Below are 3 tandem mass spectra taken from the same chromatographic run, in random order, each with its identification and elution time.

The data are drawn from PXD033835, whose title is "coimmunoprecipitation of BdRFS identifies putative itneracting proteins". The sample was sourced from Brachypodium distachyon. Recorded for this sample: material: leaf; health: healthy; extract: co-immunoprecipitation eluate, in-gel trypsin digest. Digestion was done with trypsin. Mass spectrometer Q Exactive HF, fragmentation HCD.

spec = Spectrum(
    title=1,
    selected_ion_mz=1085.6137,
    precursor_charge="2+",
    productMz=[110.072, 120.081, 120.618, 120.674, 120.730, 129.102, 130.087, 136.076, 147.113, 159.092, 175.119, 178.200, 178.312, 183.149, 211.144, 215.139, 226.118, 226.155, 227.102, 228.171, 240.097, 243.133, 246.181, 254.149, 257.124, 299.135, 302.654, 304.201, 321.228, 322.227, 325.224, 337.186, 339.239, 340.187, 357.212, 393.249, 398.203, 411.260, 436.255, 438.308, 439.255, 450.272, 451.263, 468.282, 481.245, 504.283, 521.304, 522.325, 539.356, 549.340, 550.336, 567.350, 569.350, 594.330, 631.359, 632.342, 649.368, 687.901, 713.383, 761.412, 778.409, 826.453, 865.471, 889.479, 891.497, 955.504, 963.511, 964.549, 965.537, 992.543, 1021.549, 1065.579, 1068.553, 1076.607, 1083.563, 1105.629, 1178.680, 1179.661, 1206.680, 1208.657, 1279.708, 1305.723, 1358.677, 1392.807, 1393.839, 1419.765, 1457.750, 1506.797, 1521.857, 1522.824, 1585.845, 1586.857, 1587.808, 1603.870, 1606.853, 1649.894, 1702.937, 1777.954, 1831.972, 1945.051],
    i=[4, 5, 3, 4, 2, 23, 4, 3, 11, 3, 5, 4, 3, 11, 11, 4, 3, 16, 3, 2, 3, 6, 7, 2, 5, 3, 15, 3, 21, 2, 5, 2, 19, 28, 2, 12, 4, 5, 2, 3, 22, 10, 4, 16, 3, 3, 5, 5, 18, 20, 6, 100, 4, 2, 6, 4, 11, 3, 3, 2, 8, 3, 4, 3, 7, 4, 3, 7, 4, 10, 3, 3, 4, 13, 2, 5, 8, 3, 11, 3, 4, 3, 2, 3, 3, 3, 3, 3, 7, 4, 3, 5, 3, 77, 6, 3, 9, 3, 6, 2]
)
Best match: KPIEVPSNVTLTLEQQFVK [very strong, 99%]
Annotated peaks:
b5+	567.35
y14+	1603.87
PIE internal	340.19
y1-H2O+	129.10
PIEV internal	439.26
b3-H2O+	321.23
b5-H2O+	549.34
b3+	339.24
a5+	539.36
b2+	226.16
b4+	468.28
p-H2O++	1076.61
y3+	393.25
y5+	649.37
y10+	1206.68
PI internal	211.14
PI-CO internal	183.15
y1+	147.11
b4-H2O+	450.27
y8+	992.54
y15+	1702.94
y6+	778.41
b11+	1178.68
y7+	891.50
b14+	1521.86
b9+	964.55
y2+	246.18
IE internal	243.13
y16+	1831.97
b12-H2O++	631.36
y14-NH3+	1586.86
immonium F	120.08
y4+	521.30
y9+	1105.63
QQ internal	257.12
b12+	1279.71
y5-NH3+	632.34
b4-NH3+	451.26
VPSN internal	398.20
y1-NH3+	130.09
b8+	865.47
TL internal	215.14
b15+	1649.89
b16++	889.48
y11+	1305.72
b13+	1392.81
b10+	1065.58
y4-NH3+	504.28
PSN internal	299.14
y18++	1021.55
b13-H2O++	687.90
b16+	1777.95
y13+	1506.80
y14-H2O+	1585.85
y12+	1419.77
y17+	1945.05
y2-H2O+	228.17
Eluted at 26.9 min

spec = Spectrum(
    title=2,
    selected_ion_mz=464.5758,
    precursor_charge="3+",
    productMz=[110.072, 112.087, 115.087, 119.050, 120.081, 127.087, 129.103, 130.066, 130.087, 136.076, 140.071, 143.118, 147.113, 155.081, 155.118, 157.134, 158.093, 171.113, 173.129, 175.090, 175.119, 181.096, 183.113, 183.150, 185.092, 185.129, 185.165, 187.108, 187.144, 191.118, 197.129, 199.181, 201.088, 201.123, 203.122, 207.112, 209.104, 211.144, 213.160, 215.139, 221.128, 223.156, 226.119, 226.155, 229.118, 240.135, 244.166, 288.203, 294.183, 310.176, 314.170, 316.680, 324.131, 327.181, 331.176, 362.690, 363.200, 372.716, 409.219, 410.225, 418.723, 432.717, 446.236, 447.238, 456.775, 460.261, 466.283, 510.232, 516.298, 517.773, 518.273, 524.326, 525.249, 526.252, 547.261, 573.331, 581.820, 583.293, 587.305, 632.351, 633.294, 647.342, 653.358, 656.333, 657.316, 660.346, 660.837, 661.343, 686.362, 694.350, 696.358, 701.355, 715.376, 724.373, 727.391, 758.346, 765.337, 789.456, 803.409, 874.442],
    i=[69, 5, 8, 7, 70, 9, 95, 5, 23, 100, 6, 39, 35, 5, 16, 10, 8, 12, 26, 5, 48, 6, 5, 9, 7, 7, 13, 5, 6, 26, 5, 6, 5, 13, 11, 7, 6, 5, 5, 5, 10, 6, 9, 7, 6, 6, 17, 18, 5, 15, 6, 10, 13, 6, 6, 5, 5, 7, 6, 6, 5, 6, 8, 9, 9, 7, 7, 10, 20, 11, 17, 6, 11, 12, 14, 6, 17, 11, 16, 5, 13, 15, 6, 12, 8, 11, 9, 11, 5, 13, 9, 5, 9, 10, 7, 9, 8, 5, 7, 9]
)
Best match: AFGRDIVDAHYK [very strong, 99%]
Annotated peaks:
immonium Y	136.08
y1-H2O+	129.10
immonium F	120.08
immonium H	110.07
y1+	147.11
a2+	191.12
y1-NH3+	130.09
y4+	518.27
y10++	587.31
y2+	310.18
b5+	547.26
y5+	633.29
DAH internal	324.13
y11++ M+1	661.34
b6+	660.35
y11++	660.84
p++	696.36
b8+	874.44
y3+	447.24
a6+	632.35
immonium R-NH3	112.09
Eluted at 9.4 min

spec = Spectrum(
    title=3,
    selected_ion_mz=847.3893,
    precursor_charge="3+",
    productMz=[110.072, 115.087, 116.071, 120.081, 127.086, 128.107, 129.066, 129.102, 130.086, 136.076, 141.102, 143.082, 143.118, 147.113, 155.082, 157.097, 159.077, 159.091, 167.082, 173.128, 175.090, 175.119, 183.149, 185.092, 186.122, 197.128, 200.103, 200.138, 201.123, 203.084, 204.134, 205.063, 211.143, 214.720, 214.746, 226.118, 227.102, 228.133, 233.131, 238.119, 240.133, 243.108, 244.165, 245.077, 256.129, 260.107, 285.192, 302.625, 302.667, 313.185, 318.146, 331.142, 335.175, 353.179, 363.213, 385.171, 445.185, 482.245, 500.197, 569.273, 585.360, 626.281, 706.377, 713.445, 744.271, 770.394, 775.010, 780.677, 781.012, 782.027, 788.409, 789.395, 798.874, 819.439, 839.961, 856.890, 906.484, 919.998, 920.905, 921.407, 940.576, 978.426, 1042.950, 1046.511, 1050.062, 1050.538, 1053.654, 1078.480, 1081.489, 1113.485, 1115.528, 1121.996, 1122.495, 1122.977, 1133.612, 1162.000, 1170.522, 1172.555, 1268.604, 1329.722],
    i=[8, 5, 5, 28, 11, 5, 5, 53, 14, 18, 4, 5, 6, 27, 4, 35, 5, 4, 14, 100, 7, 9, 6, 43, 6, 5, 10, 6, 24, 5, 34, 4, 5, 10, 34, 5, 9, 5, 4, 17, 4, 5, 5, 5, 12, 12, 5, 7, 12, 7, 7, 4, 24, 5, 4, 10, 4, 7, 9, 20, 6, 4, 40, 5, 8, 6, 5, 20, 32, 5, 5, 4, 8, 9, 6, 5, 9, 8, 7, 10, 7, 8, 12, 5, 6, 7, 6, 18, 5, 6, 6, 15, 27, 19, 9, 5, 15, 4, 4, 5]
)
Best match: SIPSAEDEDFNYRFNSVSFMGK [very strong, 99%]
Annotated peaks:
a2+	173.13
y1-H2O+	129.10
y2+	204.13
y20+++ M+1	781.01
immonium F	120.08
y19++ M+1	1122.50
y1+	147.11
b2+	201.12
y3+	335.18
y5+	569.27
y20+++	780.68
y18++	1078.48
immonium Y	136.08
PSA-H2O internal	238.12
y19++	1122.00
y20++	1170.52
y1-NH3+	130.09
PSA internal	256.13
y17++	1042.95
PSAE internal	385.17
y15++ M+1	921.41
PSAED internal	500.20
y13++	798.87
y16++	978.43
y15++	920.91
y4+	482.25
y3-NH3+	318.15
y2-H2O+	186.12
y19-NH3++	1113.49
y20-NH3++	1162.00
Eluted at 24.5 min